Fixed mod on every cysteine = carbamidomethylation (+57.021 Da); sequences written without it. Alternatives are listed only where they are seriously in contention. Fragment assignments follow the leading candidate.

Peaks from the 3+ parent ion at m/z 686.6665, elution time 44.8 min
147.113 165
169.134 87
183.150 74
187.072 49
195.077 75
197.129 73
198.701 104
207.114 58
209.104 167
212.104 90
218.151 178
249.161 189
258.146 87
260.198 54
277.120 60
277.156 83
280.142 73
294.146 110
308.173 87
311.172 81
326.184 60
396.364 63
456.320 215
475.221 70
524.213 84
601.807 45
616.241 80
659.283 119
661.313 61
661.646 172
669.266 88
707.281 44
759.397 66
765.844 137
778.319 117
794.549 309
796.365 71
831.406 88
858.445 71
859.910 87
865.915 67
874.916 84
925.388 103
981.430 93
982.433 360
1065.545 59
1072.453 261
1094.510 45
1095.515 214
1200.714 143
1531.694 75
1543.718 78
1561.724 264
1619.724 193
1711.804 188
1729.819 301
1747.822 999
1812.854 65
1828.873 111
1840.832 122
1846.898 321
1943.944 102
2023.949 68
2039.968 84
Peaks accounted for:
1747.822  y17+
1846.898  y18+
1729.819  y17-H2O+
1561.724  y15+
1711.804  b17+
218.151  y2+
147.113  y1+
1840.832  b18+
1828.873  y18-H2O+
294.146  b3-NH3+
1943.944  y19+
212.104  b2+
308.173  int(HAV)
258.146  int(SVA)
311.172  b3+
1543.718  y15-H2O+
195.077  b2-NH3+
759.397  y7+
1812.854  a18+
Possible identities: {"NPVSVAVSHAVEAPVSEEAK + a calcium ion in place of two protons (+37.947 Da) (site open)": 0.40}

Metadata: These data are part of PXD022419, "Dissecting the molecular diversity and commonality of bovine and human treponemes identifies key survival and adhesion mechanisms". The digest was prepared with trypsin. The mass spectrometer used for acquisition was Q Exactive.